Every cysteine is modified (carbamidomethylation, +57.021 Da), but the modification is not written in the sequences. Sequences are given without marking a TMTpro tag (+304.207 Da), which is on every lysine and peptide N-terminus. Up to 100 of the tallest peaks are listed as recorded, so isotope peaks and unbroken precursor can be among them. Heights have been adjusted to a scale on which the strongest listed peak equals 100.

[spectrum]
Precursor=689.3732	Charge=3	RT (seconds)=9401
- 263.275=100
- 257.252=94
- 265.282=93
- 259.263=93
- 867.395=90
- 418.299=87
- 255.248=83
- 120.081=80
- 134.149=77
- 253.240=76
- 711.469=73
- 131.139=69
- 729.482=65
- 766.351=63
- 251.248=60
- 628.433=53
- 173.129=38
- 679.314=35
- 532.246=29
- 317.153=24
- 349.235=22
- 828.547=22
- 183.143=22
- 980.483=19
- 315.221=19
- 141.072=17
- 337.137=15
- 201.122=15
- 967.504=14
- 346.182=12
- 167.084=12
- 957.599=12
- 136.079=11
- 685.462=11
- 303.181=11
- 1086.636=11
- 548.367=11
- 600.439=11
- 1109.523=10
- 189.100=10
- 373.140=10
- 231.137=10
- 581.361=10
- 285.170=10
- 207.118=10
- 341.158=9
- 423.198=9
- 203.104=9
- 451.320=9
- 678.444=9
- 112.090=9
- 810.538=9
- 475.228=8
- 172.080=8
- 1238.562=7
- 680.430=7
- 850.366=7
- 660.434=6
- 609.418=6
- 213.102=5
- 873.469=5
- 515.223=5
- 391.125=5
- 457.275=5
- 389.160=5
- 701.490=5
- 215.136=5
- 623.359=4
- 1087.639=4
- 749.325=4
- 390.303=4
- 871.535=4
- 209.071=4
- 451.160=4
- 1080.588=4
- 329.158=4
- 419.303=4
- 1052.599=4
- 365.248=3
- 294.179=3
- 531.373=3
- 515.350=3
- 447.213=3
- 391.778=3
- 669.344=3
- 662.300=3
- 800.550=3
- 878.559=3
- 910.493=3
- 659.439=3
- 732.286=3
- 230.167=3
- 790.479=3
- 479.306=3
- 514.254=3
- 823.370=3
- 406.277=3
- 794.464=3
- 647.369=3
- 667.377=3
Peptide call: LPLTVEEITSFGEGNR 0.99
Chemical formula: C85[13C]7H149N21[15N]2O30 | Calculated monoisotopic mass: 2065.1016 Da | Error: -1.9 ppm | Residues whose order the peaks leave open: G14-R16
Identified fragments:
y3 +GNR: 346.182
y4 +E: 475.228
y5 +G: 532.246
y6 +F: 679.314
y7 +S: 766.351
y8 +T: 867.395
y9 +I: 980.483
y10 +E: 1109.523
y11 +E: 1238.562
b1 +L: 418.299
b2 +P: 515.350
b3 +L: 628.433
b4 +T: 729.482
b5 +V: 828.547
b6 +E: 957.599
b7 +E: 1086.636
y3-NH3: 329.158
y5-NH3: 515.223
y7-NH3: 749.325
y8-NH3: 850.366
b4-H2O: 711.469
b5-H2O: 810.538
a1: 390.303
a3: 600.439
a4: 701.490
a5: 800.550
internal PLTVEE: 669.344
imm. F: 120.081
tag reporter: 131.139
tag reporter: 134.149
b1 isotope: 419.303
b7 isotope: 1087.639

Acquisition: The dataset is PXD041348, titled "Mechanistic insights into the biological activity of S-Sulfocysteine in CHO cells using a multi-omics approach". Origin (species): Cricetulus griseus. Recorded for this sample: run type: fraction series; strain: CHO-K1 GS; material: cells; extract: tryptic peptides, high pH reversed-phase fraction; fraction: fraction 3. The proteins underwent trypsin digestion. Instrument used: timsTOF Pro.